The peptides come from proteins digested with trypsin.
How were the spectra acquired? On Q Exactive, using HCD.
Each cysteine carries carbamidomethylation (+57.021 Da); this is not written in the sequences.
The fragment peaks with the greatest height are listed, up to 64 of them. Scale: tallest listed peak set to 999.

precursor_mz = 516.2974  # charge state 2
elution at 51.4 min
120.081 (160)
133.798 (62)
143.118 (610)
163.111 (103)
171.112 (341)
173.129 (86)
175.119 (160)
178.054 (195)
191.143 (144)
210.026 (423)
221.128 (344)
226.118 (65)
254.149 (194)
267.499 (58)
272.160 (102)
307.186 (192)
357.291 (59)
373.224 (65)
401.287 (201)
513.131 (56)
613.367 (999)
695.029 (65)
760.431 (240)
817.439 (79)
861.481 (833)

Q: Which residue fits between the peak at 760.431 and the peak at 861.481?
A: The spacing comes out at 101.050. That corresponds to threonine (T), residue mass 101.048.

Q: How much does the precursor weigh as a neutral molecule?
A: 1030.580 Da, the result of (m/z minus 1.00728) times 2.

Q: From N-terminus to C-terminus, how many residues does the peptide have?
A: It contains 9 residues.

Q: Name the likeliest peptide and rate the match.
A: AVTFPDIIR (confident, 99%)

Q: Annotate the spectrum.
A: 175.119: y1, 401.287: y3, 613.367: y5, 307.186: y5++, 760.431: y6, 861.481: y7, 171.112: b2, 272.160: b3, 254.149: b3-H2O, 143.118: a2, 120.081: F immonium

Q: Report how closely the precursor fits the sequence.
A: Computed m/z 516.2978, giving -0.9 ppm error.

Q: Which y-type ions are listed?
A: y1, y3, y5, y6 and y7.

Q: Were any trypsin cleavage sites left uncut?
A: Missed sites: 0.